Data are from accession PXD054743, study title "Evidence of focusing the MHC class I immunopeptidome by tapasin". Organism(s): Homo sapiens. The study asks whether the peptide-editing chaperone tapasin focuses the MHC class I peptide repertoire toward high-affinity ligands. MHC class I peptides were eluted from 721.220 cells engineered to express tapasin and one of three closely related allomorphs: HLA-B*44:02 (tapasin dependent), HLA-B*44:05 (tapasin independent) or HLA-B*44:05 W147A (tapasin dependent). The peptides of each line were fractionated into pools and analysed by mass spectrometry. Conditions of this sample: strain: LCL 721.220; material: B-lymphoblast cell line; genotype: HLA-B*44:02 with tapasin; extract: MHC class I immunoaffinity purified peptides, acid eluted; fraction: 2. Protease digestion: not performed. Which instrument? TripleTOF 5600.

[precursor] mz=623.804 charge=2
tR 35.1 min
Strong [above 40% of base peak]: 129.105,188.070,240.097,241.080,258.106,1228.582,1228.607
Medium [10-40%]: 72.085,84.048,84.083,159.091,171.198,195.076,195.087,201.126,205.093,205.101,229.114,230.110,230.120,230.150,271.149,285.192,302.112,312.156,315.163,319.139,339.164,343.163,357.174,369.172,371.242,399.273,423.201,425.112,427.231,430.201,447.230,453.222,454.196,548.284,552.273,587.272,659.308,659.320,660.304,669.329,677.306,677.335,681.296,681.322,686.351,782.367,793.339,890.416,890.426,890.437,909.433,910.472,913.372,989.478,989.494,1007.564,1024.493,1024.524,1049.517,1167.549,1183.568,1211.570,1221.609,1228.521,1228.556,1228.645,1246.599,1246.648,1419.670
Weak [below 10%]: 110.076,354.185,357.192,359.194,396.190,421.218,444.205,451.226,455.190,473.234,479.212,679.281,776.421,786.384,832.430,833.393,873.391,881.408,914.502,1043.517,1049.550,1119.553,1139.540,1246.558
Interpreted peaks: 205.101: y1 | 319.139: y2 | 447.230: y3 | 548.284: y4 | 677.335: y5 | 339.164: y5++ | 890.437: y8 | 989.494: y9 | 258.106: b2 | 357.174: b3 | 302.112: y2-NH3 | 430.201: y3-NH3 | 659.320: y5-H2O | 660.304: y5-NH3 | 873.391: y8-NH3 | 240.097: b2-H2O | 241.080: b2-NH3 | 396.190: b4-H2O | 454.196: b5-NH3 | 552.273: b6-H2O | 681.322: b7-H2O | 782.367: b8-H2O | 910.472: b9-H2O | 1024.493: b10-H2O | 230.110: a2 | 1246.599: precursor | 473.234: ETKN internal | 159.091: imm W
Call: QEVGGVETKNW
Estimated confidence: secure, 99%
Alternatives: n/a
Formula: C54H83N15O19
Calculated mass: 1245.5990 Da
Matched intensity: 33%
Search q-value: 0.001
Residues the ladder does not order: Q1-E2, G4-V6